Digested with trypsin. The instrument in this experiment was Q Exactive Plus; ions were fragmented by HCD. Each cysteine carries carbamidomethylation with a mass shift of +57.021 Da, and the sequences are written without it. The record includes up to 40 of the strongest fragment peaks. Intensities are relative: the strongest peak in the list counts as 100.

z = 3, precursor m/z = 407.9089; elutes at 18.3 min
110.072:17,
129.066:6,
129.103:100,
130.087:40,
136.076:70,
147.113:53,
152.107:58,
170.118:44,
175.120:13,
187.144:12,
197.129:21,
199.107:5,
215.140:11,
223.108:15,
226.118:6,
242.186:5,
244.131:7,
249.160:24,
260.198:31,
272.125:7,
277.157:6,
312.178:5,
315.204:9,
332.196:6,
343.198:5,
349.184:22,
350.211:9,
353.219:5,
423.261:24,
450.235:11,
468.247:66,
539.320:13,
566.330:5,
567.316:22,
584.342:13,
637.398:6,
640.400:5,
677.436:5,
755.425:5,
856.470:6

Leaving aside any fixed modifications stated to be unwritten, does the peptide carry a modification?
The answer is yes: hydroxyisobutyrylation on K6.

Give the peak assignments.
147.113 y1 +K; 260.198 y2 +L; 423.261 y3 +Y; 637.398 y4 +K[hydroxyisobutyryl]; 129.103 y1-H2O; 130.087 y1-NH3; 242.186 y2-H2O; 353.219 b3-H2O; 468.247 b4-H2O; 567.316 b5-H2O; 215.140 a2; 244.131 internal KD; 249.160 internal YL-CO; 277.157 internal YL; 343.198 internal KDV; 136.076 imm(Y)

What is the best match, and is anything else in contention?
EIKDVK[hydroxyisobutyryl]YLK
P(correct): 90%

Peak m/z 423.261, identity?
mz=423.261; ion=y3; description=the last 3 residues (YLK), charge 1+